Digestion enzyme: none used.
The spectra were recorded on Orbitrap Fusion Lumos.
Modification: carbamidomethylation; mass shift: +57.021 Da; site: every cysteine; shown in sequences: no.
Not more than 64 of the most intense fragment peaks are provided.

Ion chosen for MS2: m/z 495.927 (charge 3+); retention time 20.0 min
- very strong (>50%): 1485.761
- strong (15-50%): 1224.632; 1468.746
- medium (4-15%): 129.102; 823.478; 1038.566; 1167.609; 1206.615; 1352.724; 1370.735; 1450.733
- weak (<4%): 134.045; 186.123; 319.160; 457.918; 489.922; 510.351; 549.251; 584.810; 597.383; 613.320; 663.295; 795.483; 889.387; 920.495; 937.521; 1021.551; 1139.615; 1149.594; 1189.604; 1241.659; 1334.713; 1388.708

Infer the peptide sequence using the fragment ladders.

Precursor m/z 495.927 at 3+ works out to 1484.759 Da neutral mass.

y ladder, read from the C-terminal end, beginning with water plus a proton (19.018):
y1 134.045: +115.027 = D
y3 319.160: +185.115 = a gap (could be G + K, in either order)
y5 549.251: +230.091 = a gap (could be E + T, or M + V, in either order)
y6 663.295: +114.044 = N
y8 889.387: +226.092 = a gap (could be E + P, in either order)
y 1388.708: +499.321 = an unresolved gap
Subtract the last y ion from the whole peptide (MH+): 97.06 = P

b series read N-terminus first; origin at a proton (1.007):
b 510.351: +509.344 = an unresolved gap
b 597.383: +87.032 = S
b 823.478: +226.095 = a gap (could be E + P, in either order)
b 937.521: +114.043 = N
b 1038.566: +101.045 = T
b 1167.609: +129.043 = E
b 1224.632: +57.023 = G
b 1352.724: +128.092 = K
From the end of the b ladder to the whole peptide (MH+, less water): 115.03 = D

Across the two ladders, b 510.351 to the complement of y 1388.708: 412.29 = an unresolved gap

That gives P<gap 412.29>S<gap 226.095>NTEGKD; these steps do not settle the rest.

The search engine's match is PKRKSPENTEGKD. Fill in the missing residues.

412.29 = KRK (calculated 412.291)
226.095 = PE (calculated 226.095)
Peptide mass: 1484.758 Da (calculated).

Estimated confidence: 99%
Annotated peaks:
1485.761  p
1224.632  b11
1167.609  b10
1352.724  b12
823.478  b7
1206.615  b11-H2O
1038.566  b9
937.521  b8
489.922  p-H2O^3
1388.708  y12
889.387  y8
1149.594  b10-H2O
597.383  b5
663.295  y6
1021.551  b9-NH3
319.160  y3
1334.713  b12-H2O
134.045  y1
1139.615  a10
549.251  y5
510.351  b4
920.495  b8-NH3
795.483  a7